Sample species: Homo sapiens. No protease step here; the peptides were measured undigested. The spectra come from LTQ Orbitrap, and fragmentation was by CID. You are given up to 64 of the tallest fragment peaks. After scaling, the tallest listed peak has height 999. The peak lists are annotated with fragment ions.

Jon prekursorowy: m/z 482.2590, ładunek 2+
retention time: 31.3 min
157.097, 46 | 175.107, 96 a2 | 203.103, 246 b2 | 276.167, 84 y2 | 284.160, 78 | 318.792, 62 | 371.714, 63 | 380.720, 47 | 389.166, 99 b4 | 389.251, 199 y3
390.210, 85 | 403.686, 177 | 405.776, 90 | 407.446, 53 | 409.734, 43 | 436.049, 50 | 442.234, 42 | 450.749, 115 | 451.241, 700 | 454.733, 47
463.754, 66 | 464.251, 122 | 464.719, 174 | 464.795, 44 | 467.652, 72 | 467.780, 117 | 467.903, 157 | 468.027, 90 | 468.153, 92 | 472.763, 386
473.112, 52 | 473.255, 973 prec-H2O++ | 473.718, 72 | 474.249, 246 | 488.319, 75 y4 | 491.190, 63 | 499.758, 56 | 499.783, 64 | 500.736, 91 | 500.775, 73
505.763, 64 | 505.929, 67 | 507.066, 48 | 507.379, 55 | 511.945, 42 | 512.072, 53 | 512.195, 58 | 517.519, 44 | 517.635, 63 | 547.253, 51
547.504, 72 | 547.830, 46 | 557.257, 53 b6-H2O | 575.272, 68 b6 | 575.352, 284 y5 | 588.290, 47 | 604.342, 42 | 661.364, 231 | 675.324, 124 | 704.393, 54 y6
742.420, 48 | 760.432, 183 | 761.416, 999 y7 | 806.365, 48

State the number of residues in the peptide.
Number of residues: 9.

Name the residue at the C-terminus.
Arginine, i.e. R.

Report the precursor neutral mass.
Take the m/z, subtract 1.00728, multiply what remains by 2, and you get 962.503 Da.

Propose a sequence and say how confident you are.
TTGESVITR - 99%

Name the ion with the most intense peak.
The ion at m/z 761.416 is y7, corresponding to the last 7 residues (GESVITR), charge 1+.

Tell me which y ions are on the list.
y2, y3, y4, y5, y6 and y7.

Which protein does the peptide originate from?
Importin subunit alpha-7 (KPNA6, O60684), residues 75 to 83.

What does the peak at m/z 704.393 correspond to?
The peak at m/z 704.393 is the ion y6, which here means the last 6 residues (ESVITR), charge 1+.